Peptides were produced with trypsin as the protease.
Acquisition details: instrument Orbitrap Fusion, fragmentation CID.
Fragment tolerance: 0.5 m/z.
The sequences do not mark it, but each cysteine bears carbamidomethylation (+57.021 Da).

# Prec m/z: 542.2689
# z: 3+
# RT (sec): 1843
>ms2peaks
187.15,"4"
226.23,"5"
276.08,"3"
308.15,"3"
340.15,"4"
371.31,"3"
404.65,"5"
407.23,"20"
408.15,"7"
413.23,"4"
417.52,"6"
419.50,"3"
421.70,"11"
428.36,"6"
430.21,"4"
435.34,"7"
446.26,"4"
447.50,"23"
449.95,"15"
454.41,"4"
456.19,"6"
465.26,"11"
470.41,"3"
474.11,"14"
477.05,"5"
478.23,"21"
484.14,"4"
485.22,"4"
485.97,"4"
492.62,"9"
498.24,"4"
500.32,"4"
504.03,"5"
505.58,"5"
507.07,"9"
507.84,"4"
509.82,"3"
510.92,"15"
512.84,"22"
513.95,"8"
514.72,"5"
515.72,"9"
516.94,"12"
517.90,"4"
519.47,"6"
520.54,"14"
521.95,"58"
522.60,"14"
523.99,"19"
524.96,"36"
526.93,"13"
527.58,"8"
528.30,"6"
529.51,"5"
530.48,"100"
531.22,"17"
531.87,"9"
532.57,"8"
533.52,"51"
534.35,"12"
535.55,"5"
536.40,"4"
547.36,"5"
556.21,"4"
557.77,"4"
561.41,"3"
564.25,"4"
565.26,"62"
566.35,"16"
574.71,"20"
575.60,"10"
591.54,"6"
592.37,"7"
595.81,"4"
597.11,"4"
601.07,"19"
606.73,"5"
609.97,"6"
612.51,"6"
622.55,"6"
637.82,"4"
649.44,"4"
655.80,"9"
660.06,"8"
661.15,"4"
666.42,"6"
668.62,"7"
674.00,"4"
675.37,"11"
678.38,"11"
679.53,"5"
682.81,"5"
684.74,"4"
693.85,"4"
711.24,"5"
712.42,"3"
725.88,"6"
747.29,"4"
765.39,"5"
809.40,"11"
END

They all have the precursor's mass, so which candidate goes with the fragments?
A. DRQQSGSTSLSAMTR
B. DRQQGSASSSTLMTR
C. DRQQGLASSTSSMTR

Select A (DRQQSGSTSLSAMTR). Per candidate, the matched b and y ions number 18 for A, 8 for B and 11 for C.

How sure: near certain, 99%
Peak identities:
276.08 → y2
407.23 → y3
408.15 → y3+i
421.70 → b8-H2O^2
465.26 → b9-H2O^2
474.11 → b9^2
478.23 → y4
521.95 → b10-H2O^2
528.30 → b4
530.48 → b10^2
565.26 → y5
566.35 → y5+i
574.71 → b11^2
675.37 → b13^2
678.38 → y6
679.53 → y6+i
765.39 → y7